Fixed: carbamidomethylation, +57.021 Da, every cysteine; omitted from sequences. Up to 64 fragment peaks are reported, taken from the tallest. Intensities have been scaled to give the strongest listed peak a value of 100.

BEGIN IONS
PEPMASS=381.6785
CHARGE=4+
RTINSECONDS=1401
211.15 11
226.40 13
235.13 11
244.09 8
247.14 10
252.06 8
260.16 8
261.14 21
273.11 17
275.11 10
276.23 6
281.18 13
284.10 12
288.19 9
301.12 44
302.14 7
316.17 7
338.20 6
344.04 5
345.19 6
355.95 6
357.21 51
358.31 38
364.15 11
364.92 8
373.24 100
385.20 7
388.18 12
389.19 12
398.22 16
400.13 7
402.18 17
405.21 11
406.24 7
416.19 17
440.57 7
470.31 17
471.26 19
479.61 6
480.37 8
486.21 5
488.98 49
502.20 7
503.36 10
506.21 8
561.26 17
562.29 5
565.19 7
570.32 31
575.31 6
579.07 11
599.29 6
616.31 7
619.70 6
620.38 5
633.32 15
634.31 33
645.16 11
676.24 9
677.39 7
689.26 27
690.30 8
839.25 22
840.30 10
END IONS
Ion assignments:
ion	m/z
y2	261.14
y3	398.22
y4	561.26
y5	676.24
y6	839.25
y7^2	488.98
y8^2	570.32
y9^2	619.70
b4	385.20
b11^2	689.26
y2-17	244.09
a4	357.21
y4+i	562.29
y6+i	840.30
Interpretation: LGDVYHYDYHNK
Confidence in the match: almost certain
Runners-up: none
Modified residues: none; Bonds covered: 9 of 11; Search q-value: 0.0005; Protein match: Uncharacterized protein YjcM (yjcM, O31635); Location: 342-353; Organism: Bacillus subtilis; Observed mass: 1522.685 Da; Order not fixed by the main ion series: L1-D3

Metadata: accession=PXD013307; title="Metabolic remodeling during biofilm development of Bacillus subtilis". This one is from Bacillus subtilis subsp. subtilis NCIB 3610 = ATCC 6051 = DSM 10. Recorded for this sample: strain: NCIB 3610; material: pellicle biofilm cells; time: 32 h. The protease used was trypsin. Dissociation method: HCD. Fragments were measured at unit resolution, so match them within 0.5 m/z.